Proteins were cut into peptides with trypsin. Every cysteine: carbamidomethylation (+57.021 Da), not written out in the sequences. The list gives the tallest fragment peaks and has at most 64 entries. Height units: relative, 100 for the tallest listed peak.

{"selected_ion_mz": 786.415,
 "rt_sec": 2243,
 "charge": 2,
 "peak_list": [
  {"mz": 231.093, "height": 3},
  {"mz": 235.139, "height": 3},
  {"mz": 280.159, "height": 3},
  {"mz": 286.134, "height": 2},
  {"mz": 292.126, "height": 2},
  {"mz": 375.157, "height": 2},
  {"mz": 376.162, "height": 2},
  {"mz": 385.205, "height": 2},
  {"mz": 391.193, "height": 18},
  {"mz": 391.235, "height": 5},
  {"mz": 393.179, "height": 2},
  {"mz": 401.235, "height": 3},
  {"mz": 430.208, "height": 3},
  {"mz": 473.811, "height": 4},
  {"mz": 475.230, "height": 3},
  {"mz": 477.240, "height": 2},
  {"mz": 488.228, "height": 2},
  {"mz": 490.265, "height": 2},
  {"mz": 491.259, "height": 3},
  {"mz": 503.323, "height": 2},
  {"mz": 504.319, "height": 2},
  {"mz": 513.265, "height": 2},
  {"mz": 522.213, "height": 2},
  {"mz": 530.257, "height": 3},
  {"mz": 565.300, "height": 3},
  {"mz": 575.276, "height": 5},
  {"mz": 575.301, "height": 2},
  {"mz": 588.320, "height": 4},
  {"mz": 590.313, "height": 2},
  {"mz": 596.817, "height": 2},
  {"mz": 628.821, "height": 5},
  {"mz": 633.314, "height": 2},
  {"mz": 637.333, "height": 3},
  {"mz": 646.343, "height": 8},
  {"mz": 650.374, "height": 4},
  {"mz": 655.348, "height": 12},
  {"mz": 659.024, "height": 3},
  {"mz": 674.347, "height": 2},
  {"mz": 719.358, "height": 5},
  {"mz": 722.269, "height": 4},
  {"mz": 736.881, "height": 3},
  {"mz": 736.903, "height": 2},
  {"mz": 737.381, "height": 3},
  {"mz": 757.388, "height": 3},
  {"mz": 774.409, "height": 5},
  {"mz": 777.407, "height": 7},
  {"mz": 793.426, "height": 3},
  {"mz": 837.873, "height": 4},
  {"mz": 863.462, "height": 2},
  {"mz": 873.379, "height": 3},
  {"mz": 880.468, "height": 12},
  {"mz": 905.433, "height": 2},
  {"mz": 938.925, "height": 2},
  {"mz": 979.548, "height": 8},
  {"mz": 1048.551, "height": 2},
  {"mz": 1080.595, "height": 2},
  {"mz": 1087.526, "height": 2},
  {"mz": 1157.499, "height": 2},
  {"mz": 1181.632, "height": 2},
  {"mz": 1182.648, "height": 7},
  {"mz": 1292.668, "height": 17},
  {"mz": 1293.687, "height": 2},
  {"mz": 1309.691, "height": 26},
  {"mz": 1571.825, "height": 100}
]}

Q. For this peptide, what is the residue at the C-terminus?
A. The residue is lysine (K).

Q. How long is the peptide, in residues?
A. A total of 13 residues.

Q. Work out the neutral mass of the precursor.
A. 1570.815 Da = 2 × (m/z − 1.00728).

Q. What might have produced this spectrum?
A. VYQTTVTEFIKDK - 0.99

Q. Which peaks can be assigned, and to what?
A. 235.139: a2+, 391.193: b3+, 490.265: y8++, 503.323: y4+, 575.276: b5-H2O+, 646.343: y11-H2O++, 650.374: y5+, 655.348: y11++, 674.347: b6-H2O+, 736.881: y12++, 737.381: y12++ 13C, 777.407: precursor-H2O++, 863.462: y7-NH3+, 880.468: y7+, 905.433: b8-NH3+, 979.548: y8+, 1080.595: y9+, 1181.632: y10+, 1292.668: b11-H2O+, 1293.687: b11-NH3+, 1309.691: y11+, 1571.825: precursor+

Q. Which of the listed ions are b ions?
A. b3.

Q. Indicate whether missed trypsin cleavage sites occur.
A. 1, namely after K11.

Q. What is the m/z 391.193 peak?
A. The m/z 391.193 peak is b3+, meaning the first 3 residues (VYQ), charge 1+.